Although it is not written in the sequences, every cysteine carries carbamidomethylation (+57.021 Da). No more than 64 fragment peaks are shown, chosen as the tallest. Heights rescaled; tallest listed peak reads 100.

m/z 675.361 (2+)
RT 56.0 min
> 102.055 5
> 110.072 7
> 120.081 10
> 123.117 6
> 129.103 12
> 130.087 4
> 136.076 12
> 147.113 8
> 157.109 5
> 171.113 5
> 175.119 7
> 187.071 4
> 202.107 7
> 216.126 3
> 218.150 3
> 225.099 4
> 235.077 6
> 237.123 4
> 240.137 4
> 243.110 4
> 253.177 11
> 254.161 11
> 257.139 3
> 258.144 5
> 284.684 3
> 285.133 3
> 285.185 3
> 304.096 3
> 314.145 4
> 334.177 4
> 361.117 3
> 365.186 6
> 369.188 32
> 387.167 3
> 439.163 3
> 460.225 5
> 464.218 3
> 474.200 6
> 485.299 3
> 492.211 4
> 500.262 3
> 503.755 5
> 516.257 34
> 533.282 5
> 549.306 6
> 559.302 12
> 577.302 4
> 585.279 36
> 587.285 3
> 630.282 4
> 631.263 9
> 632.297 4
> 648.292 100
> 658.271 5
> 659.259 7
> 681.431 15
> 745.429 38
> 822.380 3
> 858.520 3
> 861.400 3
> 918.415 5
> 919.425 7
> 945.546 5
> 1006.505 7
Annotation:
mz,ion
745.43,y7
681.43,y7-CH4SO
129.10,y1-H2O
147.11,y1
549.31,y5
474.20,b5-H2O
365.19,y3
258.14,b3
171.11,b2
945.55,y9
130.09,y1-NH3
492.21,b5
240.14,b3-H2O
858.52,y8
218.15,y2
387.17,b4-H2O
464.22,a5
587.29,b6-H2O
Putative IDs:
- IGSM(ox)SLPVALM(ox)AK | 0.99
PTMs: oxidation on M4 and oxidation on M11
Chemical formula: C58H104N14O18S2
Calculated monoisotopic mass: 1348.7094 Da
Explained intensity: 24%
Bond coverage: 9 of 12
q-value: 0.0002
Residues the ladder does not order: I1-G2, P7-V8, A9-L10

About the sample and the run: The material is from Ectocarpus siliculosus. Sample details: strain: Ec32; material: histones from isolated nuclei; extract: acid-extracted histones, SDS-PAGE gel band, protease digest. Digestion of the proteins employed trypsin. MS2 spectra: HCD, acquired on Q Exactive HF-X.